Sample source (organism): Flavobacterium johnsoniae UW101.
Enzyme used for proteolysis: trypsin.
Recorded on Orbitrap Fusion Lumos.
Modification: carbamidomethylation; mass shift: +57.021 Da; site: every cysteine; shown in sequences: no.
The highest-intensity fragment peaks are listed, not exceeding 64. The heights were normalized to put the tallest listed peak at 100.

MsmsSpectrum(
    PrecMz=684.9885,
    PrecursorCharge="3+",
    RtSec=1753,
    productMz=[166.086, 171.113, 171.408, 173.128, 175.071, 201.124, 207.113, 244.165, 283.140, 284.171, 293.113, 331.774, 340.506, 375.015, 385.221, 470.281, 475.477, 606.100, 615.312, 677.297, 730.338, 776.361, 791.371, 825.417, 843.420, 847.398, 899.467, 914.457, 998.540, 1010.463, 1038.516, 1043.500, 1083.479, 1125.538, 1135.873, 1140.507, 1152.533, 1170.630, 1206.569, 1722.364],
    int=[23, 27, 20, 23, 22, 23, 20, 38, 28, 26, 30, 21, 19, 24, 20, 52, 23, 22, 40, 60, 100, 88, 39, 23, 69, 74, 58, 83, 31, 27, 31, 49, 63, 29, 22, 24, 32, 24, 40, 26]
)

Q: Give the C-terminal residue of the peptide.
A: That is lysine (K).

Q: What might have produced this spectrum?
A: {"KSSMDQVAYEALDTETHK": "99%"}

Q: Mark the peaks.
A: 171.113: int VA; 175.071: int SS; 284.171: y2; 293.113: int YE; 385.221: y3; 615.312: y5; 677.297: b6; 730.338: y6; 776.361: b7; 825.417: y7-H2O; 843.420: y7; 847.398: b8; 914.457: y8; 1010.463: b9; 1043.500: y9; 1206.569: y10

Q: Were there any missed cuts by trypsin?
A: 1: after K1.

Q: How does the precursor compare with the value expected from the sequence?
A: Theoretical m/z = 684.9896, thus error = -1.6 ppm.

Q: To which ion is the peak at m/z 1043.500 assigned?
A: The peak at m/z 1043.500 comes from y9, that is, the last 9 residues (EALDTETHK), charge 1+.

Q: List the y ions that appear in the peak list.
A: y2, y3, y5, y6, y7, y8, y9 and y10.